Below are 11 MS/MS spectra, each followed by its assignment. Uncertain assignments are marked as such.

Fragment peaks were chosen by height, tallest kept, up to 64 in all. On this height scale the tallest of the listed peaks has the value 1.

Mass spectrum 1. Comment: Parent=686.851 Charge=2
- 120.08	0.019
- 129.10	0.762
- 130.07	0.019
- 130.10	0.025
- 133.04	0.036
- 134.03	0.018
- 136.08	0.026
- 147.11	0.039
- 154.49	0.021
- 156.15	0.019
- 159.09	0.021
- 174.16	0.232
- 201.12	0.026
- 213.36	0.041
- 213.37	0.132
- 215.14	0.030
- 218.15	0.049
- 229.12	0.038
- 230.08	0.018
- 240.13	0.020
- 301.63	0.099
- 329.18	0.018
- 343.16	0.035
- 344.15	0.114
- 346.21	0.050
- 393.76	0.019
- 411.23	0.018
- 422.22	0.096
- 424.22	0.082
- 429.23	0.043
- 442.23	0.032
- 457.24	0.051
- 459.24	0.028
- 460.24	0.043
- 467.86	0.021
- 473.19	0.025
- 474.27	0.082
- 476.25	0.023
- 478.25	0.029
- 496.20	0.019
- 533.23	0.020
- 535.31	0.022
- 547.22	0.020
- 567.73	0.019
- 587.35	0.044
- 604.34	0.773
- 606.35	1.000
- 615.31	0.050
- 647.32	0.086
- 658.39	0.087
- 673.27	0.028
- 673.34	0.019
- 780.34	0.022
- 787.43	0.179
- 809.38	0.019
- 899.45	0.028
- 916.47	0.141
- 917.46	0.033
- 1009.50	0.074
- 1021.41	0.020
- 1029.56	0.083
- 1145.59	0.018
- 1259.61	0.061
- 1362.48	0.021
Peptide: unassigned

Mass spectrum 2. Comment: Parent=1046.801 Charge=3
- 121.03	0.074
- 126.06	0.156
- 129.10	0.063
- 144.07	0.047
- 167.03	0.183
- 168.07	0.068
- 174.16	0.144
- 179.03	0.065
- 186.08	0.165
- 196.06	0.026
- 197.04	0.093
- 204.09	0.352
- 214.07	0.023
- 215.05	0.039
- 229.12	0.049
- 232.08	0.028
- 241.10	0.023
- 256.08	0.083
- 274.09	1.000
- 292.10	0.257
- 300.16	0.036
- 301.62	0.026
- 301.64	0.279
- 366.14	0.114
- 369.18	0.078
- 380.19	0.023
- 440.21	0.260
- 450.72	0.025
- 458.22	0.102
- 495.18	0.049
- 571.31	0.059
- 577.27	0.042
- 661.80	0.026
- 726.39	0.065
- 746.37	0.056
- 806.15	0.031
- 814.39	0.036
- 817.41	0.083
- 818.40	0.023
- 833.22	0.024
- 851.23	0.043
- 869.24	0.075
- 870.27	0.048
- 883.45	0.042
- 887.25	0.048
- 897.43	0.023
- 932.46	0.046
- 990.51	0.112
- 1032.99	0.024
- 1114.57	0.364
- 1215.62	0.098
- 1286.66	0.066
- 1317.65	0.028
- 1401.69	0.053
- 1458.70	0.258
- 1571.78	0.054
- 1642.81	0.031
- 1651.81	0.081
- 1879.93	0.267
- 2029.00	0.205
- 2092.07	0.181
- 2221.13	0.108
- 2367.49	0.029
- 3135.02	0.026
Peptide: no peptide assigned

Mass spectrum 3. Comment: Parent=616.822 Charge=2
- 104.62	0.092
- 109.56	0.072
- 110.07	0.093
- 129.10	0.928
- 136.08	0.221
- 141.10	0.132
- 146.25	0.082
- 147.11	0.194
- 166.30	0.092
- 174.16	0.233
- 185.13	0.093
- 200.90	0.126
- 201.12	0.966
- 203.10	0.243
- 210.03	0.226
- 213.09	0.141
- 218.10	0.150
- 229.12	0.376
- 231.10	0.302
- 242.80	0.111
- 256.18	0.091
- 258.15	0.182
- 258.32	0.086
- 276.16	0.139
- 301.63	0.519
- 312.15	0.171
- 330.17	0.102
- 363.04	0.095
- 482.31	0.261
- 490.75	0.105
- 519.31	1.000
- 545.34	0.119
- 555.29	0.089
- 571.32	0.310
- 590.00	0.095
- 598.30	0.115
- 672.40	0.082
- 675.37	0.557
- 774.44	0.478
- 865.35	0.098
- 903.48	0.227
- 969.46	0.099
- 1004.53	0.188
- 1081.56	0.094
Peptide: DLTQIKEEEK (confidence 0.85)
Monoisotopic mass: 1231.6296 Da
Peak assignments: {"y1-H2O": 129.10, "y1": 147.11, "a2": 201.12, "b2": 229.12, "y2-H2O": 258.15, "y2": 276.16, "b3-H2O": 312.15, "b3": 330.17, "y7": 903.48, "y8": 1004.53}

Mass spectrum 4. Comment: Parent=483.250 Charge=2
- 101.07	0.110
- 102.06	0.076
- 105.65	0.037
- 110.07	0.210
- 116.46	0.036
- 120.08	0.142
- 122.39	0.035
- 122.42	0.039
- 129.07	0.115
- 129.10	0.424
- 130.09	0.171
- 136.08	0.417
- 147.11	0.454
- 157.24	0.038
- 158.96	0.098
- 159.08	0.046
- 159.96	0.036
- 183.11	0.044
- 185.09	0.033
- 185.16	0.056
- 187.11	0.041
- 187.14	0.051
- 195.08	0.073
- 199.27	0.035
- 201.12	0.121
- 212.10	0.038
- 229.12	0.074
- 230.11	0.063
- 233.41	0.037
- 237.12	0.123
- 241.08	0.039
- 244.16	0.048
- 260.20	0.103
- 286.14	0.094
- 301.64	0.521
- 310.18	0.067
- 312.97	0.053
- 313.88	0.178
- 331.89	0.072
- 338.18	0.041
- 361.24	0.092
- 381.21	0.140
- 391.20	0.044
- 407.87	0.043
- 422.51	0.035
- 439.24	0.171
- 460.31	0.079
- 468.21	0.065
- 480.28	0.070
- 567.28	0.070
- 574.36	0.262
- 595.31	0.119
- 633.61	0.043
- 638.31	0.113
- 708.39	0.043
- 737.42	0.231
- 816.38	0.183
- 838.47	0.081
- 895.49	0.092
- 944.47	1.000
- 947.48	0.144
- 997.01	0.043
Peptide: QEIDVAYK (confidence 0.98)
Monoisotopic mass: 964.4866 Da
Peak assignments: {"a1": 101.07, "imm E": 102.06, "y1-H2O": 129.10, "y1-NH3": 130.09, "imm Y": 136.08, "y1": 147.11, "a2": 230.11, "b2-NH3": 241.08, "internal DVA": 286.14, "y2": 310.18, "y3": 381.21, "b4-H2O": 468.21, "y4": 480.28, "b5-H2O": 567.28, "y5": 595.31, "b6-H2O": 638.31, "y6": 708.39}

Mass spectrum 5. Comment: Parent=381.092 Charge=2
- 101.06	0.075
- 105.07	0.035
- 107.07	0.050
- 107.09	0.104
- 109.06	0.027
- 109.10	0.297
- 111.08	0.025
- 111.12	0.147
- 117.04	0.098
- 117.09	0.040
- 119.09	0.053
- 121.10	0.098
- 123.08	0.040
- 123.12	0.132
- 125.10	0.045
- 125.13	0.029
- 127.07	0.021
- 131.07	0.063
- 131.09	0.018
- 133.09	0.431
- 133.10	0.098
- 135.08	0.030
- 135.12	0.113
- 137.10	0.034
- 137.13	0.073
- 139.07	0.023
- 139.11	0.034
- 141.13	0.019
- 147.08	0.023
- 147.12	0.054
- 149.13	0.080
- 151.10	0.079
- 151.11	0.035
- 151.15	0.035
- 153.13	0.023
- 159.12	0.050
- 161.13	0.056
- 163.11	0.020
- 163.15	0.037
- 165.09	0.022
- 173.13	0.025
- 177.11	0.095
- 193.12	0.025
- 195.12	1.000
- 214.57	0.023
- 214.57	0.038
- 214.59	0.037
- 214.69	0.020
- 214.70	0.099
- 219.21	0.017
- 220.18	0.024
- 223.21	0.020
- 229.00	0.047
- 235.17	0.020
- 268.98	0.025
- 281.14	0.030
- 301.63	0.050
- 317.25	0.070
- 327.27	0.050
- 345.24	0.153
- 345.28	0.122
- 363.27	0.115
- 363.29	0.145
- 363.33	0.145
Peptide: none found

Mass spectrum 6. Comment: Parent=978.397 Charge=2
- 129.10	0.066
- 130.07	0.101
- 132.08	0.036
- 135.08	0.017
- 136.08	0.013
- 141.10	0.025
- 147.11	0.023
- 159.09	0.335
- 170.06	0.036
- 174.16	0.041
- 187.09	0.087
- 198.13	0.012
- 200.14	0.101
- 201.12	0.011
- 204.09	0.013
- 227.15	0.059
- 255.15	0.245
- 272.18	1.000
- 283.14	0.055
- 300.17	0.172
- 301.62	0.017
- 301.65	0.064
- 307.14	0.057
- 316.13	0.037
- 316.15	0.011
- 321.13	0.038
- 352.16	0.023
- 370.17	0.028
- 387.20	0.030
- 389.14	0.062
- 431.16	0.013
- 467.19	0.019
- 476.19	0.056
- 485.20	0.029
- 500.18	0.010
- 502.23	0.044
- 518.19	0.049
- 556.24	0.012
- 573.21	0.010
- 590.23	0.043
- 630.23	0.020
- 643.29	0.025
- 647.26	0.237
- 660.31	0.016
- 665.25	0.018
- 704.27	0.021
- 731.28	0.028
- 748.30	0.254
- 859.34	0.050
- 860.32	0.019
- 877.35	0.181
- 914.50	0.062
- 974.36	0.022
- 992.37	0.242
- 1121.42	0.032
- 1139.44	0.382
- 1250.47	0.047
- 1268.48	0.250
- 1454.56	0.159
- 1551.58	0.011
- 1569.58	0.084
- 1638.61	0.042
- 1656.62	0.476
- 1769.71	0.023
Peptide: unassigned

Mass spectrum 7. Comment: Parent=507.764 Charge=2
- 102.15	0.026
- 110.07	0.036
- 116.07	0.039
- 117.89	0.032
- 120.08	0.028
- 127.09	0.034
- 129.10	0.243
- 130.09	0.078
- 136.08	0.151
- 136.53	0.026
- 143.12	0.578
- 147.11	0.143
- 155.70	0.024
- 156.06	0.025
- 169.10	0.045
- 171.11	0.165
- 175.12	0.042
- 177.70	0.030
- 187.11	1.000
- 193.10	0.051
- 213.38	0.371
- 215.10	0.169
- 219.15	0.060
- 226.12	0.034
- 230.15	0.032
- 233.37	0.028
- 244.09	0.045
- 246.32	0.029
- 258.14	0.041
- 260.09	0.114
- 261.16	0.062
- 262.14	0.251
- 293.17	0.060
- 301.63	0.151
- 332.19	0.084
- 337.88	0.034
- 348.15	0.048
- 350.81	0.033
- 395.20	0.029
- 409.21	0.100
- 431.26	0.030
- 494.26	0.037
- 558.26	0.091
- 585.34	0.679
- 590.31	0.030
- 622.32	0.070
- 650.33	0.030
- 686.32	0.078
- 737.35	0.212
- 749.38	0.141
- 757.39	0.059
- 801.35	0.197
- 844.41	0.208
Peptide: GLSGDPGVAGGK (confidence 0.90)
Monoisotopic mass: 1013.5142 Da
Peak assignments: {"y1-H2O": 129.10, "y1-NH3": 130.09, "a2": 143.12, "y1": 147.11, "b2": 171.11, "y2-NH3": 187.11, "a3": 230.15, "b3": 258.14, "internal SGD": 260.09, "y3": 261.16, "y7^2": 293.17, "y4": 332.19, "y5": 431.26, "y7": 585.34, "y9": 757.39, "y10": 844.41}

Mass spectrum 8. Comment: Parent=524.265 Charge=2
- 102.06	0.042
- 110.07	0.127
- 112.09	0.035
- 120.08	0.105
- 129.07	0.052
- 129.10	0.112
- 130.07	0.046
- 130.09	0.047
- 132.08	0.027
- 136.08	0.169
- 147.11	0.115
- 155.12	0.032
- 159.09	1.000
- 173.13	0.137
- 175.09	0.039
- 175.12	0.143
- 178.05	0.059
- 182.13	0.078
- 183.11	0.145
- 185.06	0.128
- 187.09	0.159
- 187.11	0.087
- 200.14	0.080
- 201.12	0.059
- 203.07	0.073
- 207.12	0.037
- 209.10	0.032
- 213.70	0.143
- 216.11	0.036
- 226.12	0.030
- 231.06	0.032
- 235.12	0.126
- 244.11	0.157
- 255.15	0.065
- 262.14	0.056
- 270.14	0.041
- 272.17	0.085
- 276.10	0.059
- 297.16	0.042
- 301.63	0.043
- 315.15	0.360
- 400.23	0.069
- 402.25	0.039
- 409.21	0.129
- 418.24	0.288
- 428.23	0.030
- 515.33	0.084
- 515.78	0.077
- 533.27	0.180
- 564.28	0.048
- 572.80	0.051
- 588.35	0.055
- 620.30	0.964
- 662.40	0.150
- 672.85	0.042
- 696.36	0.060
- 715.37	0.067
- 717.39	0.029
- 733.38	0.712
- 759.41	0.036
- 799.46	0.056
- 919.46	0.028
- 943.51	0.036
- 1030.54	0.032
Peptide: AGWLSDGSVR (confidence 0.95)
Monoisotopic mass: 1046.5145 Da
Peak assignments: {"imm R-NH3": 112.09, "b2": 129.07, "imm W": 159.09, "internal LS-CO": 173.13, "y1": 175.12, "internal LS-H2O": 183.11, "internal SD-H2O": 185.06, "internal SV": 187.11, "internal LS": 201.12, "internal SD": 203.07, "internal GW-CO": 216.11, "internal GW": 244.11, "b3": 315.15, "y4-H2O": 400.23, "y4": 418.24, "b4": 428.23, "y5": 533.27, "y6": 620.30, "y7-H2O": 715.37, "y7": 733.38, "y8": 919.46}

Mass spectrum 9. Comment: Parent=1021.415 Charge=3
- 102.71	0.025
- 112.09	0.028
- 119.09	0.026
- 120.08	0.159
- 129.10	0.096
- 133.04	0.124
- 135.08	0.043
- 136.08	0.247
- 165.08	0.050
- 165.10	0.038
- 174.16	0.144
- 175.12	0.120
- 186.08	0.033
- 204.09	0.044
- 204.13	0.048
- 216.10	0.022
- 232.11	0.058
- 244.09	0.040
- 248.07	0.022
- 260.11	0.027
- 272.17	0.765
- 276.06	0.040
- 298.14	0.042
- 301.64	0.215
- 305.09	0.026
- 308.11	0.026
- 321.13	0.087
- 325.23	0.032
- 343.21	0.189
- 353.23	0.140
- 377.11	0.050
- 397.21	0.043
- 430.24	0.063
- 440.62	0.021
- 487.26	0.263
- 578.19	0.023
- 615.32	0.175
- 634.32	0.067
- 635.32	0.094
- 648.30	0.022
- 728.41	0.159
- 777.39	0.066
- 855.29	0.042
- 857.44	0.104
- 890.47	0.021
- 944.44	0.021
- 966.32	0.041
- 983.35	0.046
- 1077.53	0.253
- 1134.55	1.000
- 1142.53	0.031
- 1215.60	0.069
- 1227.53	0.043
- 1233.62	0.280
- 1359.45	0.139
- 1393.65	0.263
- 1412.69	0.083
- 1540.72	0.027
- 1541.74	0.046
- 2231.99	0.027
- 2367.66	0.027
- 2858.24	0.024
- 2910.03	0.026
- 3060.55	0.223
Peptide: C[Carbamidomethyl]SGASDNYGATC[Carbamidomethyl]DYFC[Carbamidomethyl]VGGYELQGSPAR (confidence 0.99)
Monoisotopic mass: 3061.2277 Da
Peak assignments: {"imm R-NH3": 112.09, "imm F": 120.08, "a1": 133.04, "imm Y": 136.08, "y1": 175.12, "internal SGA": 216.10, "internal C[Carbamidomethyl]V-CO": 232.11, "b2": 248.07, "internal C[Carbamidomethyl]V": 260.11, "internal C[Carbamidomethyl]D": 276.06, "b3": 305.09, "internal FC[Carbamidomethyl]": 308.11, "y3": 343.21, "internal TC[Carbamidomethyl]D": 377.11, "y4": 430.24, "y5": 487.26, "b6": 578.19, "y6": 615.32, "y7": 728.41, "b8": 855.29, "y8": 857.44, "b10-NH3": 966.32, "b10": 983.35, "y10": 1077.53, "y11": 1134.55, "y12-H2O": 1215.60, "y12": 1233.62, "b13": 1359.45, "y13": 1393.65, "y14": 1540.72}

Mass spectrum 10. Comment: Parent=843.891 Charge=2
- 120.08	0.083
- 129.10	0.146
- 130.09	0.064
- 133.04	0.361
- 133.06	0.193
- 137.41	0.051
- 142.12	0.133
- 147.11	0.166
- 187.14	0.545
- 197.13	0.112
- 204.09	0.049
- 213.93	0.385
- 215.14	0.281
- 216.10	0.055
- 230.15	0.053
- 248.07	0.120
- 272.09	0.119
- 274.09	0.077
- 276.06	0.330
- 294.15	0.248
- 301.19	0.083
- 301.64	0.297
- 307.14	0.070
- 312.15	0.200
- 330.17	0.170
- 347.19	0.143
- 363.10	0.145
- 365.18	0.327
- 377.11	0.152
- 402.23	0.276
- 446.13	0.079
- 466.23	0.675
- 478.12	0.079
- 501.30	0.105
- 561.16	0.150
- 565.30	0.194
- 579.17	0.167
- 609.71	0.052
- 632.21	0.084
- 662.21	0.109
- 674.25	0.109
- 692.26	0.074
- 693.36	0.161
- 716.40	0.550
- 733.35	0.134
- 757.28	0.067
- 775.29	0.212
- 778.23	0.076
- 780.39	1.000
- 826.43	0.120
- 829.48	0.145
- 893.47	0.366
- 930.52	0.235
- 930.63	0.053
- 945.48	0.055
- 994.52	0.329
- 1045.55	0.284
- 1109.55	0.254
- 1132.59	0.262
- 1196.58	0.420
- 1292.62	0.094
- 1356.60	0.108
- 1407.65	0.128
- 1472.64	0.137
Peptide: no confident match

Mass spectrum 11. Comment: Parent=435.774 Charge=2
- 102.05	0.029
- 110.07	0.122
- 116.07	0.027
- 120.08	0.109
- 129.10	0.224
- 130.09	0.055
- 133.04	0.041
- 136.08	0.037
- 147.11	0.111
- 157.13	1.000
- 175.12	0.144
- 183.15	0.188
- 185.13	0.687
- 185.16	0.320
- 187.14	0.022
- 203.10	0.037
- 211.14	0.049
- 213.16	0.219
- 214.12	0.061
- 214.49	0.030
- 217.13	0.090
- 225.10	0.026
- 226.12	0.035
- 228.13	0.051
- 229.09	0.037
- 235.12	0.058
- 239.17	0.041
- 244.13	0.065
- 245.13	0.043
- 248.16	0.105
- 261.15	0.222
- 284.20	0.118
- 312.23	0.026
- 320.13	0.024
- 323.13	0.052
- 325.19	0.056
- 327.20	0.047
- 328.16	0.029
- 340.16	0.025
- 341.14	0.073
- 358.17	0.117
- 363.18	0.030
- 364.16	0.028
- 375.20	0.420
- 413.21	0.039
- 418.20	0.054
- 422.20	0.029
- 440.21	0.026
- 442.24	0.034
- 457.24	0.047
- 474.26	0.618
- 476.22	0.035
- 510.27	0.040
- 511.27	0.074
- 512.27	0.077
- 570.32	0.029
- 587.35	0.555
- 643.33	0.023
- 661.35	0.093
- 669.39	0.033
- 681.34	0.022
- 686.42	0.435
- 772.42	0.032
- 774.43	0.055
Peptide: ALVIVNNK (confidence 0.95)
Monoisotopic mass: 869.5335 Da
Peak assignments: {"y1-H2O": 129.10, "y1-NH3": 130.09, "y1": 147.11, "a2": 157.13, "b2": 185.13, "internal LV-CO": 185.16, "internal LV": 213.16, "internal VN": 214.12, "internal NN": 229.09, "y2-NH3": 244.13, "y2": 261.15, "b3": 284.20, "internal VIV": 312.23, "internal IVN": 327.20, "internal VNN": 328.16, "y3-NH3": 358.17, "y3": 375.20, "y4-NH3": 457.24, "y4": 474.26, "y5-NH3": 570.32, "y5": 587.35, "y6-NH3": 669.39, "y6": 686.42}

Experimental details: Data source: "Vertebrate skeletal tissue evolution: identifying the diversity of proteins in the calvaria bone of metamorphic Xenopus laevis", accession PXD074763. The origin of the sample is Xenopus laevis. Digestion protease: trypsin. Acquired on Q Exactive HF-X. The peak lists were processed by MaxQuant, which moves fragments of known charge to their 1+ m/z.